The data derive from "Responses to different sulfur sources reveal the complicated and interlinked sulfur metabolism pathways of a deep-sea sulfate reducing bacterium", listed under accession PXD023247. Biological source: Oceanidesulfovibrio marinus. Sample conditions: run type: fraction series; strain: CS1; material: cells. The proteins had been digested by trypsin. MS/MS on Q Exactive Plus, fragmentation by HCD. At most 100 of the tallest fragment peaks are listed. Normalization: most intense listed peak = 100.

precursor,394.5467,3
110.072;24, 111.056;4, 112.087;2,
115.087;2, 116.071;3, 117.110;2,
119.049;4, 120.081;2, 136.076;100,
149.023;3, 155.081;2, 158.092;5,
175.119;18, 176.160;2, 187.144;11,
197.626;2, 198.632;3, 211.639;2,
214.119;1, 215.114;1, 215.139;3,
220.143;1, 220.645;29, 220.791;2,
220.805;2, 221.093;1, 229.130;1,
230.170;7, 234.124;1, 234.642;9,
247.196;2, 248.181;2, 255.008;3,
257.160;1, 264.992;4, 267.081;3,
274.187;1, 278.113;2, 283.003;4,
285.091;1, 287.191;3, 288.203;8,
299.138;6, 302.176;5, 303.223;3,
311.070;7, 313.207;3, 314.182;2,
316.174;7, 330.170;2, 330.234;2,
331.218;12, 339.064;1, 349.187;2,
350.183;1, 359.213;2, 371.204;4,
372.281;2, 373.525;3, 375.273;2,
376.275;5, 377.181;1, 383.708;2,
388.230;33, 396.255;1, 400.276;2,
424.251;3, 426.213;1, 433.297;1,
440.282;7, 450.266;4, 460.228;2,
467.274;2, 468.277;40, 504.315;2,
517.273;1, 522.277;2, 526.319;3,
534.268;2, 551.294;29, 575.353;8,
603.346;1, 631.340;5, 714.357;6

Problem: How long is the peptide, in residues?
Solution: The peptide is 8 residues long.

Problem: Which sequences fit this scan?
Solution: {"(+229.16)-THYYGGVR": 0.99}

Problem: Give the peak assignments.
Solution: imm. H = 110.072, imm. R-NH3 = 112.087, imm. Y = 136.076, y1-NH3 = 158.092, y1 = 175.119, GGV internal = 214.119, YG internal = 221.093, tag ion = 230.170, b2^2 = 234.642, y2-NH3 = 257.160, y2 = 274.187, YGG internal = 278.113, a1 = 303.223, y3-NH3 = 314.182, b3^2 = 316.174, b1 = 331.218, y4-NH3 = 371.204, YGGV internal = 377.181, y4 = 388.230, b5^2 = 426.213, a2 = 440.282, b2-H2O = 450.266, b2 = 468.277, y5-NH3 = 534.268, y5 = 551.294, a3 = 603.346, b3 = 631.340, y6 = 714.357

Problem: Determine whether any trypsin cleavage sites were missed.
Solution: Zero.

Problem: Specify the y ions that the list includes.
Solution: y1, y2, y4, y5 and y6.

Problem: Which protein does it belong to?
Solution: M18 family aminopeptidase (E8L03_10840, A0ABX6NFK7), residues 121 to 128; it is shared, with other genes numbering 1.

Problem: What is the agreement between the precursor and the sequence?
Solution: By calculation the m/z is 394.5470, which means an error of -0.8 ppm.